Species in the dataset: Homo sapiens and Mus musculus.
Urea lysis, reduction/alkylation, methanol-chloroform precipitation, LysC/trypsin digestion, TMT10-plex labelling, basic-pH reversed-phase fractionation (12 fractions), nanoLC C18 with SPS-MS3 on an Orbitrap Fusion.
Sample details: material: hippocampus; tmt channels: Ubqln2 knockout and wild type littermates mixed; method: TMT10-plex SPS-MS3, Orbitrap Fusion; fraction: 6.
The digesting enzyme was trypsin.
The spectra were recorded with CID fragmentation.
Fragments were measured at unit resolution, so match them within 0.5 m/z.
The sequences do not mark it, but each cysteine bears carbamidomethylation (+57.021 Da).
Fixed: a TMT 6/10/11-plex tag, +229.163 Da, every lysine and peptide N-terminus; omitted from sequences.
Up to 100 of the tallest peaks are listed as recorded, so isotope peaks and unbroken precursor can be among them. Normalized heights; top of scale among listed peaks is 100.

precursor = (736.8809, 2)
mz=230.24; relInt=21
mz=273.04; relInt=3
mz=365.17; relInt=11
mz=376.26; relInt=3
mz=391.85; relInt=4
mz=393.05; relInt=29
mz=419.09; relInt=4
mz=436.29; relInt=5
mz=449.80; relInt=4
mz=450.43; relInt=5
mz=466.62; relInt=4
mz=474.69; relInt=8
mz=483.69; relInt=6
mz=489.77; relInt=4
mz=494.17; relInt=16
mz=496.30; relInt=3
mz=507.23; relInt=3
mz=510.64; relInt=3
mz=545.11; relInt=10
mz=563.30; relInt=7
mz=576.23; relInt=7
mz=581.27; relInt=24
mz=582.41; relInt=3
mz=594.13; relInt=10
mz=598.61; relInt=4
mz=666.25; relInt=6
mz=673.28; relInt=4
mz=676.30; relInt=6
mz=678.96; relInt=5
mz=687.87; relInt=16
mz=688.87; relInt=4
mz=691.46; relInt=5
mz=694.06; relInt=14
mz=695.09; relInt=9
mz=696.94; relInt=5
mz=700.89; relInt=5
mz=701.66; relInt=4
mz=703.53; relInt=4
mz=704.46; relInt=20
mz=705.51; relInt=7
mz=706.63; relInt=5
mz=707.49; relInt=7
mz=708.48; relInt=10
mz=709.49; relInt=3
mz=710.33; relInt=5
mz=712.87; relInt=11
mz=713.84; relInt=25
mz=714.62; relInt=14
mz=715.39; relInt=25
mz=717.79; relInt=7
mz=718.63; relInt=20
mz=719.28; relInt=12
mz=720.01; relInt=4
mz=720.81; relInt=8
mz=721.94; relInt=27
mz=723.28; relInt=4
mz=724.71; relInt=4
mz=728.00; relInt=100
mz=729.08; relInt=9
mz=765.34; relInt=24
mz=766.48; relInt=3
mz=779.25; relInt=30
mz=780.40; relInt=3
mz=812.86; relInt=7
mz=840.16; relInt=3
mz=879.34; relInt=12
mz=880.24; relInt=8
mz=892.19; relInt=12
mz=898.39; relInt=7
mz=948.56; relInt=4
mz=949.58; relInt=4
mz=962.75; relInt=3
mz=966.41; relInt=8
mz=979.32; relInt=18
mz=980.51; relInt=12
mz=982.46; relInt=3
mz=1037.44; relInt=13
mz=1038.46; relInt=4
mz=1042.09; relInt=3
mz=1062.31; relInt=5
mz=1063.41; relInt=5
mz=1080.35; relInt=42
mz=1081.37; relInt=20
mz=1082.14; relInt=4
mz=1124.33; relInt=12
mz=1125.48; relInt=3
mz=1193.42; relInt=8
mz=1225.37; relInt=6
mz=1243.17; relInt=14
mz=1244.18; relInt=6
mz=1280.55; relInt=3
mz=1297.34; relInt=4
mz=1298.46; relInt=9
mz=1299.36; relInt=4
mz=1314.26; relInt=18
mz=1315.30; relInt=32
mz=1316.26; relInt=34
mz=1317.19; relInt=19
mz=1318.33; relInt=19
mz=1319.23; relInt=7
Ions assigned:
mz,ion
728.00,parent-H2O++
1080.35,y11
779.25,y8
393.05,b1
581.27,b3
765.34,b5
1081.37,y11 13C
979.32,y10
494.17,b2
694.06,b4
1037.44,b8
980.51,y10 13C
879.34,b6
1124.33,b9
892.19,y9
365.17,a1
594.13,y6
1298.46,b11
966.41,b7
880.24,b6 13C
1193.42,b10-H2O
563.30,b3-H2O
576.23,y6-H2O
676.30,b4-H2O
666.25,a4
436.29,y4
419.09,y4-NH3
1038.46,b8 13C
1299.36,b11 13C
1280.55,b11-H2O
1125.48,b9 13C
507.23,y5
766.48,b5 13C
780.40,y8 13C
582.41,b3 13C
Proposed peptide: YTSLANSASSSR
Assignment confidence: 99%
PTMs: only the fixed ones
Explained intensity: 46%
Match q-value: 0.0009
Taxon: Mus musculus
Precursor neutral mass: 1471.747 Da